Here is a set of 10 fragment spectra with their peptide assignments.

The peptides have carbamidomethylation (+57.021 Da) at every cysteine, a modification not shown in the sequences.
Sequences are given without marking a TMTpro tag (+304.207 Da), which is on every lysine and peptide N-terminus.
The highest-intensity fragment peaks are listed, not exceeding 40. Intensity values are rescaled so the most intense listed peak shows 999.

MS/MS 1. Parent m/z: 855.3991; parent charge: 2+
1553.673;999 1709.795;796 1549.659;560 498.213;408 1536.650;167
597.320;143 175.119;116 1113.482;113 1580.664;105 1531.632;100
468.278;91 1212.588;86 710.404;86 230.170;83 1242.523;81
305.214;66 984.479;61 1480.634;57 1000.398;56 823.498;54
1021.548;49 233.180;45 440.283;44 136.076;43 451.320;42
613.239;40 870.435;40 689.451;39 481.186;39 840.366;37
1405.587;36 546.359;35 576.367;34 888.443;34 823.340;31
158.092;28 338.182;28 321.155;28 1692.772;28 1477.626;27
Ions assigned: immonium Y 136.08 | y1-NH3 158.09 | y1 175.12 | tag ion 305.21 | y2-NH3 321.16 | y2 338.18 | a1 440.28 | b1 468.28 | y3-NH3 481.19 | y3 498.21 | b2 597.32 | y4 613.24 | b3 710.40 | y6-NH3 823.34 | y6 840.37 | b4 870.44 | b5 984.48 | y7 1000.40 | y8 1113.48 | b7 1212.59 | y9 1242.52 | precursor 1709.80
Leading candidate: YEICNLDCYR [99%]
Molecular formula: C67[13C]7H113N17[15N]2O23S2
Monoisotopic mass: 1708.7874 Da
Bonds covered: 9 of 9
Species: Python bivittatus
Neutral mass: 1708.784 Da

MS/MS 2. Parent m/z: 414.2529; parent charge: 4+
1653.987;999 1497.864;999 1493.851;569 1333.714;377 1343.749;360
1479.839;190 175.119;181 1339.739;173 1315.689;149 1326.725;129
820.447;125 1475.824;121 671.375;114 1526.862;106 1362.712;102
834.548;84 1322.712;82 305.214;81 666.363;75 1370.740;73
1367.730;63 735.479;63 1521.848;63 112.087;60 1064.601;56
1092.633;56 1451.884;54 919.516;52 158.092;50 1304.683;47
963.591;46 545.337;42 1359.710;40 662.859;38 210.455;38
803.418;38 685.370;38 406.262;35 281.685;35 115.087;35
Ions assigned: immonium R-NH3 112.09 | y1-NH3 158.09 | y1 175.12 | b2++ 281.69 | tag ion 305.21 | b1 406.26 | b2-NH3 545.34 | y4 735.48 | b4-NH3 803.42 | b4 820.45 | y5 834.55 | b5 919.52 | y6 963.59 | y7 1092.63 | precursor 1653.99
Leading candidate: TREEVAGKR [90%]
Molecular formula: C58[13C]14H126N18[15N]4O21
Monoisotopic mass: 1652.9819 Da
Bonds covered: 6 of 8
Species: Python bivittatus
Neutral mass: 1652.982 Da

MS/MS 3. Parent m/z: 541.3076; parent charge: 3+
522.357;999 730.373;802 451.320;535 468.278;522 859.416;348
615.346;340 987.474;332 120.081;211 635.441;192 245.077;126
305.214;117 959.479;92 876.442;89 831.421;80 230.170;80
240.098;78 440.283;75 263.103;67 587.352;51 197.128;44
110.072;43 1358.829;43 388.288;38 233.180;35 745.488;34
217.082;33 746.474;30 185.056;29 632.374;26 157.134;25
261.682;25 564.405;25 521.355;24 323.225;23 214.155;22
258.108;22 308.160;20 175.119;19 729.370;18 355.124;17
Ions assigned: immonium F 120.08 | int. DE-CO 217.08 | int. EQ-H2O 240.10 | int. DE 245.08 | int. EQ 258.11 | y2++ 261.68 | int. FD 263.10 | tag ion 305.21 | a1 440.28 | y1 451.32 | b1 468.28 | y2 522.36 | a2 587.35 | b2 615.35 | y3 635.44 | b3 730.37 | y4-H2O 745.49 | y4-NH3 746.47 | a4 831.42 | b4 859.42 | a5 959.48 | b5 987.47
Leading candidate: YFDEQIAK [99%]
Molecular formula: C63[13C]14H118N12[15N]4O21
Monoisotopic mass: 1620.9009 Da
Bonds covered: 7 of 7
Species: Python bivittatus
Neutral mass: 1620.901 Da

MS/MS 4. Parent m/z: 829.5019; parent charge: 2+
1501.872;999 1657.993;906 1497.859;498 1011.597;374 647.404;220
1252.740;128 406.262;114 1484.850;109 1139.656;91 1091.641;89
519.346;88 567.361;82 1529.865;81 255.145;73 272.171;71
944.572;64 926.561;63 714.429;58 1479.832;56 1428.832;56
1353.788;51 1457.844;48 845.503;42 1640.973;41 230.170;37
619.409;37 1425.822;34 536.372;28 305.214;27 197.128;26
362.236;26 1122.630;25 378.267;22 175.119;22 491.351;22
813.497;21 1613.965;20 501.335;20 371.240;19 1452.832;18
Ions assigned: y1 175.12 | y2-NH3 255.15 | y2 272.17 | tag ion 305.21 | y3 371.24 | a1 378.27 | b1 406.26 | a2 491.35 | b2-H2O 501.34 | b2 519.35 | y5 567.36 | a3 619.41 | b3 647.40 | y6 714.43 | y7 813.50 | b5 845.50 | b6-H2O 926.56 | b6 944.57 | y9 1011.60 | b7 1091.64 | y10-NH3 1122.63 | y10 1139.66 | y11 1252.74 | precursor 1657.99
Leading candidate: TLQPTVFPVVPR [99%]
Molecular formula: C72[13C]7H129N17[15N]2O19
Monoisotopic mass: 1656.9888 Da
Bonds covered: 9 of 11
Species: Python bivittatus
Neutral mass: 1656.989 Da

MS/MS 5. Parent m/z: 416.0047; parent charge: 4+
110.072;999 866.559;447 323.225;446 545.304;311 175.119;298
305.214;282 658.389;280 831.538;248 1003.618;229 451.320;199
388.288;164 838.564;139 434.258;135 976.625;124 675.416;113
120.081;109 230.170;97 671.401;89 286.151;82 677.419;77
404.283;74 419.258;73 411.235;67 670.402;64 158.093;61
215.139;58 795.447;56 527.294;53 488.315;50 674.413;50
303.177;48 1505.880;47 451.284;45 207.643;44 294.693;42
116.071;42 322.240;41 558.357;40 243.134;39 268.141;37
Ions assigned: immonium H 110.07 | y1-NH3 158.09 | y1 175.12 | int. LE-CO 215.14 | int. LE 243.13 | y2-NH3 286.15 | y2 303.18 | tag ion 305.21 | b1 434.26 | y4-H2O 527.29 | y4 545.30 | y5 658.39 | b6-NH3++ 671.40 | y6 795.45 | a2 838.56 | b2 866.56 | b3 1003.62
Leading candidate: EKHLEIQR [99%]
Molecular formula: C61[13C]14H127N17[15N]4O20
Monoisotopic mass: 1659.9917 Da
Bonds covered: 6 of 7
Species: Python bivittatus
Neutral mass: 1659.990 Da

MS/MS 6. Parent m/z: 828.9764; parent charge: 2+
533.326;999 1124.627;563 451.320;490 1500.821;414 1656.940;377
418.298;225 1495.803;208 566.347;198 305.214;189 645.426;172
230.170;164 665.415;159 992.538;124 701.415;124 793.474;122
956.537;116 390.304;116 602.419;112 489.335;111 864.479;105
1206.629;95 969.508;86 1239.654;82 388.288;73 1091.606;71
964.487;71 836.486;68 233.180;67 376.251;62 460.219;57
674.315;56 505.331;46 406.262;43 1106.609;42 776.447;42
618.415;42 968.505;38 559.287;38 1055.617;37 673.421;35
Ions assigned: tag ion 305.21 | a1 390.30 | b1 418.30 | y1 451.32 | int. PAYQ 460.22 | a2 505.33 | b2 533.33 | int. PAYQV 559.29 | y2 566.35 | y3 665.42 | a4 673.42 | int. PAYQVD 674.32 | b4 701.42 | y4-NH3 776.45 | y4 793.47 | a5 836.49 | b5 864.48 | y5 956.54 | b6 992.54 | b7 1091.61 | y7-H2O 1106.61 | y7 1124.63 | b8 1206.63 | y8 1239.65 | precursor 1656.94
Leading candidate: LDPAYQVDK [99%]
Molecular formula: C63[13C]14H123N13[15N]4O22
Monoisotopic mass: 1655.9380 Da
Bonds covered: 7 of 8
Neutral mass: 1655.938 Da

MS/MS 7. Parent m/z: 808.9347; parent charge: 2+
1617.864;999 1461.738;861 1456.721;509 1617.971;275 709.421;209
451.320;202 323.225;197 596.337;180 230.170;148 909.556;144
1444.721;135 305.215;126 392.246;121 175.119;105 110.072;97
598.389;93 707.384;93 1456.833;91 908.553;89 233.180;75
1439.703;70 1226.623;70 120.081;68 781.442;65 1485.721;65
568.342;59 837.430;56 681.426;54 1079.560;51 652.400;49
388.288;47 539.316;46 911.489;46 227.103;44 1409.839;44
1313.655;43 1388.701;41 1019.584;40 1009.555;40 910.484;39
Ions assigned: immonium F 120.08 | y1 175.12 | tag ion 305.22 | b1 392.25 | b2 539.32 | b3 652.40 | y7 707.38 | b4 781.44 | b5 910.48 | b6 1009.56
Leading candidate: SFLEEVSAAGFR [90%]
Molecular formula: C67[13C]7H114N16[15N]2O22
Monoisotopic mass: 1615.8531 Da
Bonds covered: 7 of 11
Species: Python bivittatus
Neutral mass: 1615.855 Da

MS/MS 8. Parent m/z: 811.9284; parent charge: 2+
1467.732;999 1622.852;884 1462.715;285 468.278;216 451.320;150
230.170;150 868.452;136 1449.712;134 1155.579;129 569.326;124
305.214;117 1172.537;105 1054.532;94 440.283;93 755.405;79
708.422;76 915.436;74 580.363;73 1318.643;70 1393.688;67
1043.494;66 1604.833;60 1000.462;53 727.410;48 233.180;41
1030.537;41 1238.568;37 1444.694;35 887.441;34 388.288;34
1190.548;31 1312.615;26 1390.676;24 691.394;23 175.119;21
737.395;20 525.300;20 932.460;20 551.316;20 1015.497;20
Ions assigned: tag ion 305.21 | a1 440.28 | y1 451.32 | b1 468.28 | b2-H2O 551.32 | b2 569.33 | y2 580.36 | y3-NH3 691.39 | y3 708.42 | a3 727.41 | b3-H2O 737.40 | b3 755.41 | y4 868.45 | a4 887.44 | b4 915.44 | a5 1015.50 | b5 1043.49 | y5 1054.53 | y6 1155.58 | b6 1172.54 | precursor 1622.85
Leading candidate: YTWCQEK [99%]
Molecular formula: C61[13C]14H113N13[15N]4O20S
Monoisotopic mass: 1621.8420 Da
Bonds covered: 6 of 6
Species: Python bivittatus
Neutral mass: 1621.842 Da

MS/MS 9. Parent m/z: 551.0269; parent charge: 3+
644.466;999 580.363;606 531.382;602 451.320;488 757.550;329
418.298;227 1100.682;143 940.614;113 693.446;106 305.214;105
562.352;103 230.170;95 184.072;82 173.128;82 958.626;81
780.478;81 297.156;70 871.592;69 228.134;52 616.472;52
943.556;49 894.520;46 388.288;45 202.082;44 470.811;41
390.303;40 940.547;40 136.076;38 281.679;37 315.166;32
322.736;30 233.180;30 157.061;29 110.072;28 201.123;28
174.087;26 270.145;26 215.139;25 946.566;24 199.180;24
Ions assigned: int. SL-CO 173.13 | int. NS-CO 174.09 | int. NS-H2O 184.07 | int. SL 201.12 | int. NS 202.08 | int. IN 228.13 | y2-H2O++ 281.68 | int. INS-H2O 297.16 | tag ion 305.21 | int. INS 315.17 | a1 390.30 | b1 418.30 | y1 451.32 | b2 531.38 | y2-H2O 562.35 | y2 580.36 | a3 616.47 | b3 644.47 | y3 693.45 | b4 757.55 | y4 780.48 | b5 871.59 | y5 894.52 | b6-H2O 940.61 | b6 958.63
Leading candidate: LLLINSLEK [99%]
Molecular formula: C64[13C]14H137N13[15N]4O20
Monoisotopic mass: 1650.0577 Da
Bonds covered: 8 of 8
Species: Python bivittatus
Neutral mass: 1650.059 Da

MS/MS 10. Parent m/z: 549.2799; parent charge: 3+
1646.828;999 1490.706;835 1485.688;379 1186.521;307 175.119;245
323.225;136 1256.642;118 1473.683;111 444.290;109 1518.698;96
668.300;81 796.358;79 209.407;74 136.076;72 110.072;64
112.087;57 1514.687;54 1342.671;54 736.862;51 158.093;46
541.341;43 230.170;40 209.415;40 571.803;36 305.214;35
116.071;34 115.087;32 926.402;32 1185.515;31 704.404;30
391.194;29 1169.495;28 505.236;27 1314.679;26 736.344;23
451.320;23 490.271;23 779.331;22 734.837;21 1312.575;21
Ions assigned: immonium R-NH3 112.09 | immonium Y 136.08 | y1-NH3 158.09 | y1 175.12 | tag ion 305.21 | y3 391.19 | y4 505.24 | b2-NH3 541.34 | y5 668.30 | b3-NH3 704.40 | y6-NH3 779.33 | y6 796.36 | y9 1185.52 | a8 1314.68 | b8 1342.67
Leading candidate: RPYEQYNSER [99%]
Molecular formula: C65[13C]7H109N19[15N]2O23
Monoisotopic mass: 1644.8181 Da
Bonds covered: 7 of 9
Species: Python bivittatus
Neutral mass: 1644.818 Da

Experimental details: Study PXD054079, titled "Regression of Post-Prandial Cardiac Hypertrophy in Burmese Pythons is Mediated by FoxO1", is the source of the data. Organism of origin: Python bivittatus. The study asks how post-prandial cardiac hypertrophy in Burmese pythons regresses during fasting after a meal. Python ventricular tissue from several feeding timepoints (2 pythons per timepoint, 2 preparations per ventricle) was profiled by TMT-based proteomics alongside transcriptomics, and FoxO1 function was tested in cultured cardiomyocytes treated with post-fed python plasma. Protease used: trypsin. Recorded on Q Exactive HF-X. Fragment peaks have been charge-reduced to 1+ wherever their charge could be determined.